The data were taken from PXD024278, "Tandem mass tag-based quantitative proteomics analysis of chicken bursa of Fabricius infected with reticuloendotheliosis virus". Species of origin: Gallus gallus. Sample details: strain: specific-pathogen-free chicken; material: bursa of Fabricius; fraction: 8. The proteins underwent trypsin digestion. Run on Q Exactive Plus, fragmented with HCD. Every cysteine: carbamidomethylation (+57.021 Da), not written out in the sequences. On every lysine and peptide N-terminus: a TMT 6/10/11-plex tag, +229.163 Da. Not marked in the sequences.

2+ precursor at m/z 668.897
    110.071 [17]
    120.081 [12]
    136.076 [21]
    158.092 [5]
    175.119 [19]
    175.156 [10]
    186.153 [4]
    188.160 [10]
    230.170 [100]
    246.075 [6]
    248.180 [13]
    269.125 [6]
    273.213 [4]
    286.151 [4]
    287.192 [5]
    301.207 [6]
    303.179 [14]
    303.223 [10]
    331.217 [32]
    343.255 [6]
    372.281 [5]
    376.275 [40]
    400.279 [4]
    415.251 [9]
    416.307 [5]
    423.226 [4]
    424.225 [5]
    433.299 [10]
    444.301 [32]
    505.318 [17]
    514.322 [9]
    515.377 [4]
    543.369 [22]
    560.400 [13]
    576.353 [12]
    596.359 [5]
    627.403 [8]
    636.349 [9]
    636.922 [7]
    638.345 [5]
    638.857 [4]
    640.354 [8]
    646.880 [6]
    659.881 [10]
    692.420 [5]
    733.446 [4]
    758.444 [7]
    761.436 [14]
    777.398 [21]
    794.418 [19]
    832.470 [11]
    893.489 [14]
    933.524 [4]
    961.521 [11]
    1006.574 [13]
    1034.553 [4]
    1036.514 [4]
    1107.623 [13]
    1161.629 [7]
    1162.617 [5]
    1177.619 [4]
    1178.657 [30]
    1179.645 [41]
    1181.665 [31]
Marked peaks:
* 376.275 = y1
* 505.318 = y2
* 576.353 = y3
* 794.418 = y4
* 893.489 = y5
* 1006.574 = y6
* 331.217 = b1
* 444.301 = b2
* 543.369 = b3
* 761.436 = b4
* 832.470 = b5
* 961.521 = b6
* 777.398 = y4-NH3
* 303.223 = a1
* 416.307 = a2
* 515.377 = a3
* 733.446 = a4
* 933.524 = a6
* 230.170 = cleaved tag
Likeliest peptide: TLVW[+31.9898]AEK (0.90)
Mods: dioxidation on W4
Chemical formula: C56[13C]8H103N11[15N]2O17
Share of listed intensity explained: 47%
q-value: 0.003
Measured neutral mass: 1335.779 Da
Stretches of unproven order: none